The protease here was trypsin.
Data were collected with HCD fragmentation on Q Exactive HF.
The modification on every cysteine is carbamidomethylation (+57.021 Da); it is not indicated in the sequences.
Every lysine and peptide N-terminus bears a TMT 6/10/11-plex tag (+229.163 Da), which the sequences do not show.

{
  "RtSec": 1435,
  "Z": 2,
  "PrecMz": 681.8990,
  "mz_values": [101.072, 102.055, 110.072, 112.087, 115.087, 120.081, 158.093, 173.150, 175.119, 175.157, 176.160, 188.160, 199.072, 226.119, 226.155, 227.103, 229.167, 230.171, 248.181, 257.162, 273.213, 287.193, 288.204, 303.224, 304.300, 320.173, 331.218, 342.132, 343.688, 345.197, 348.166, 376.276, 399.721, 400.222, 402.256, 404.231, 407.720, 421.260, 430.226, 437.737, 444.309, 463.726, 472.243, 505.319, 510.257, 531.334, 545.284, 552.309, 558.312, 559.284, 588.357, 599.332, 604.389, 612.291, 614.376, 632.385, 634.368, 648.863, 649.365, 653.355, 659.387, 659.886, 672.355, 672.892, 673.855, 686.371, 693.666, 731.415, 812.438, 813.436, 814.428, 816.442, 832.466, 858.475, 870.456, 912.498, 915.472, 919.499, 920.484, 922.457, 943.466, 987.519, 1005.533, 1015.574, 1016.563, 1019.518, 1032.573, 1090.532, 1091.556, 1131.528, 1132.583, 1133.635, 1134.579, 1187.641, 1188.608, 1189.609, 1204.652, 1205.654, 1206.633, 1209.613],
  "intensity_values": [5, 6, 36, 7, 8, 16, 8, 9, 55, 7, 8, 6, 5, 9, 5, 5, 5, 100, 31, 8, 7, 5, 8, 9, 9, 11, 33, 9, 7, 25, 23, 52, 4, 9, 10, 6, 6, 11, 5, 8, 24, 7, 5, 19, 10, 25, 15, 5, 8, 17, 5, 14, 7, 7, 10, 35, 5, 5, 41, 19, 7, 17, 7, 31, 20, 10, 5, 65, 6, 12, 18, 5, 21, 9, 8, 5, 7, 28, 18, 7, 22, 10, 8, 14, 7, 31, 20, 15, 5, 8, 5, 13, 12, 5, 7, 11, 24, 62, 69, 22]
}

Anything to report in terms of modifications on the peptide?
The answer is no.

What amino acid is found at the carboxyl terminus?
The residue is lysine (K).

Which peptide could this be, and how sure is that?
TLSTPEEK
Estimated confidence: near certain, 99%

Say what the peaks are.
imm. E 102.055, cleaved tag 230.171, a(1)+ 303.224, b(1)+ 331.218, y(1)+ 376.276, b(2)+ 444.309, y(2)+ 505.319, b(3)+ 531.334, a(4)+ 604.389, b(4)-H2O+ 614.376, b(4)+ 632.385, y(3)+ 634.368, p-H2O++ 672.892, y(4)+ 731.415, y(5)+ 832.466, b(6)+ 858.475, y(6)+ 919.499, b(7)+ 987.519, y(7)+ 1032.573

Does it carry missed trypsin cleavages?
Zero.